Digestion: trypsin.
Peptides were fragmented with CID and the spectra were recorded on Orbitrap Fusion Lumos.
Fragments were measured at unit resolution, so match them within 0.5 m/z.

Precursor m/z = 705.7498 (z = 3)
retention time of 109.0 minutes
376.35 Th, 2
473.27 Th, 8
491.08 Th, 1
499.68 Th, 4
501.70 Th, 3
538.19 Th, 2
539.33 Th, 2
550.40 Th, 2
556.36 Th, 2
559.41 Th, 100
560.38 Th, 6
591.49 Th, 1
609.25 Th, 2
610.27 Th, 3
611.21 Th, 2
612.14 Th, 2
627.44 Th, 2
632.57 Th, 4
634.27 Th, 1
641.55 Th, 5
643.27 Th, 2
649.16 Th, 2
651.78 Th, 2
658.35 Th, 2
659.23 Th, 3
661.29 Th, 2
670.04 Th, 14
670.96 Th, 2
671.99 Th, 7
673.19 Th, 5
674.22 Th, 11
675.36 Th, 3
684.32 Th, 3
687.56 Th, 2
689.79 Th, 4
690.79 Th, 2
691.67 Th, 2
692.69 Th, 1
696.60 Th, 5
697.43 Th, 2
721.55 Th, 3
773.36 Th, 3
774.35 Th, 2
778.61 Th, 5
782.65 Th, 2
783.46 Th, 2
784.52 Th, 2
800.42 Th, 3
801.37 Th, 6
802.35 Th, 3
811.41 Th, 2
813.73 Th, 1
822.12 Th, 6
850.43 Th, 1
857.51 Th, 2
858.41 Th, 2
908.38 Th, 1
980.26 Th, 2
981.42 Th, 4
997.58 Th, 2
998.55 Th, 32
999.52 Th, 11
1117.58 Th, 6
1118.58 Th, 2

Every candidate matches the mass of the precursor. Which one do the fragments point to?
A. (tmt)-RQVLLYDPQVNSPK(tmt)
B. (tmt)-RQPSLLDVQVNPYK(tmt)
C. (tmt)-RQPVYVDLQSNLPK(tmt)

(A)

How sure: confident, 98%
Assignments: 376.35 (y1) | 473.27 (y2) | 499.68 (y7^2) | 559.41 (b7^2) | 671.99 (b9^2) | 674.22 (y4) | 675.36 (y4 13C) | 721.55 (b10^2) | 773.36 (y5) | 774.35 (y5 13C) | 778.61 (b11^2) | 801.37 (y12^2) | 822.12 (b12^2) | 998.55 (y7) | 999.52 (y7 13C) | 1117.58 (b7) | 1118.58 (b7 13C)